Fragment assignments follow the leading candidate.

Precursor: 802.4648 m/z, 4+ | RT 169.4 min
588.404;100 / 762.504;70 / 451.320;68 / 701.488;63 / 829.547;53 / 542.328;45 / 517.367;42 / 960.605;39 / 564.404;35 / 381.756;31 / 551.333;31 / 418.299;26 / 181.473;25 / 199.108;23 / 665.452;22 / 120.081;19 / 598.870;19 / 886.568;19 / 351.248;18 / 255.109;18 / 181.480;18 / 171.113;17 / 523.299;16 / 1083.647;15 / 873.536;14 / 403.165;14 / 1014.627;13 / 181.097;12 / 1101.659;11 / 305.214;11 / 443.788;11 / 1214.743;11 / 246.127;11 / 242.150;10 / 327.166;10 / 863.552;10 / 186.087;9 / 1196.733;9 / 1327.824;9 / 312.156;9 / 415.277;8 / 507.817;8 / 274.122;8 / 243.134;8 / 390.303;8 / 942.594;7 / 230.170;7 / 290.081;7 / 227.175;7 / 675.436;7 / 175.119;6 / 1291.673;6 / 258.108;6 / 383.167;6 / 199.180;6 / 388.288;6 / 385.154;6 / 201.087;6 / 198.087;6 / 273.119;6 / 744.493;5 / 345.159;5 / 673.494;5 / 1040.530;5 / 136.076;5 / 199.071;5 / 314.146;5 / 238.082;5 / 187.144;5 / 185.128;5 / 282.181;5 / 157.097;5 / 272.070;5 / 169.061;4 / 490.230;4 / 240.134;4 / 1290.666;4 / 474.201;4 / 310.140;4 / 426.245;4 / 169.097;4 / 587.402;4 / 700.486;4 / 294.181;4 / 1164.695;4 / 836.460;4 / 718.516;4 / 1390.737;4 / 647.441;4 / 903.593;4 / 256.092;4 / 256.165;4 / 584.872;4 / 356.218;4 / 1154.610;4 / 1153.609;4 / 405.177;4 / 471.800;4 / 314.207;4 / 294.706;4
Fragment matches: 451.32 = y1 +K(+304.21) | 564.40 = y2 +I | 665.45 = y3 +T | 762.50 = y4 +P | 381.76 = y4(2+) | 863.55 = y5 +T | 960.61 = y6 +P | 1164.70 = y8 +GF | 418.30 = b1 +(+304.21)-L | 517.37 = b2 +V | 588.40 = b3 +A | 701.49 = b4 +L | 829.55 = b5 +Q | 886.57 = b6 +G | 1014.63 = b7 +Q | 1101.66 = b8 +S | 1214.74 = b9 +L | 1327.82 = b10 +I | 647.44 = y3-H2O | 744.49 = y4-H2O | 942.59 = y6-H2O | 471.80 = y6-H2O(2+) | 1083.65 = b8-H2O | 1196.73 = b9-H2O | 390.30 = a1 | 673.49 = a4 | 171.11 = internal-VA | 181.10 = internal-PT-H2O | 185.13 = internal-AL | 186.09 = internal-QG | 199.11 = internal-PT | 199.18 = internal-LI-CO | 201.09 = internal-AE | 227.18 = internal-LI | 242.15 = internal-LQ | 243.13 = internal-LE | 246.13 = internal-C(+57.02)I-CO | 255.11 = internal-GQS-H2O | 258.11 = internal-AEG | 272.07 = internal-EC(+57.02)-H2O | 273.12 = internal-GQS | 274.12 = internal-C(+57.02)I | 290.08 = internal-EC(+57.02) | 314.15 = internal-QGQ | 314.21 = internal-SLI | 345.16 = internal-C(+57.02)IA | 356.22 = internal-ILE | 385.15 = internal-LEC(+57.02)-H2O | 403.17 = internal-LEC(+57.02) | 405.18 = internal-AEGF | 474.20 = internal-EC(+57.02)IA | 120.08 = immonium F | 305.21 = intact tag
Top hit: (+304.21)-LVALQGQSLILEC(+57.02)IAEGFPTPTIK(+304.21)
Confidence: very strong
Alternatives: n/a
PTMs: a TMTpro tag on the N-terminus, carbamidomethylation on C13 and a TMTpro tag on K24
Chemical formula: C134[13C]14H246N30[15N]4O41S
Calculated mass: 3205.8282 Da
Mass error: +0.6 ppm
Cleavages seen: 17 of 23
Precursor neutral mass: 3205.830 Da
Order not shown by the fragments: L11-E16, G17-F18

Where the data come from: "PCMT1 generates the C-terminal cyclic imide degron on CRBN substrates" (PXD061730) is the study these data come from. Species in the dataset: Homo sapiens and Mus musculus. Sample conditions: run type: fraction series; material: hippocampus; tmt channels: wild type and Crbn knockout mice (4 each); fraction: 10. Protein cleavage by trypsin. Acquisition: HCD on Orbitrap Eclipse.